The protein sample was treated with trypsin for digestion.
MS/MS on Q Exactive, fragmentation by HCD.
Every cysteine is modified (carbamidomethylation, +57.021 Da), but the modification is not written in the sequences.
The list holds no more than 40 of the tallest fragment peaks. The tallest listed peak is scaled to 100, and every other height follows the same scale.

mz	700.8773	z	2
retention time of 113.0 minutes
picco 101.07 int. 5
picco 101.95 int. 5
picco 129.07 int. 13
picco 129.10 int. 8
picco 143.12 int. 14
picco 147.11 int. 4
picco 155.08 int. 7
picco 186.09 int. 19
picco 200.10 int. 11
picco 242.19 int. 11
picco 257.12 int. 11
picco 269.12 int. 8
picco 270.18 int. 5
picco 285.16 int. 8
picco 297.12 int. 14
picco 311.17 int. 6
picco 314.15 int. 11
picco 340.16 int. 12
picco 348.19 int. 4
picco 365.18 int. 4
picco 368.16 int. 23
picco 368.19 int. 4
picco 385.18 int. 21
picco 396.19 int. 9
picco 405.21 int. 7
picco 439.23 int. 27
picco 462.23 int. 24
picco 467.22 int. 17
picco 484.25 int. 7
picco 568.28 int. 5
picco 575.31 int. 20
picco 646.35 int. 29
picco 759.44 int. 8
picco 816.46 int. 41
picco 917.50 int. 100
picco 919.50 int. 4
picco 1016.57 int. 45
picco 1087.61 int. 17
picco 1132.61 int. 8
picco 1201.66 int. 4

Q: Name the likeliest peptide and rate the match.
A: GAANAVTGIALGGSNK [0.99]

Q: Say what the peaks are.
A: 101.07 (a2), 129.07 (b2), 129.10 (y1-H2O), 147.11 (y1), 186.09 (AN internal), 200.10 (b3), 257.12 (AAN internal), 285.16 (NAV internal), 297.12 (b4-NH3), 314.15 (b4), 348.19 (y3), 368.16 (b5-NH3), 385.18 (b5), 405.21 (y4), 462.23 (y5), 467.22 (b6-NH3), 484.25 (b6), 568.28 (b7-NH3), 575.31 (y6), 646.35 (y7), 759.44 (y8), 816.46 (y9), 917.50 (y10), 1016.57 (y11), 1087.61 (y12), 1201.66 (y13)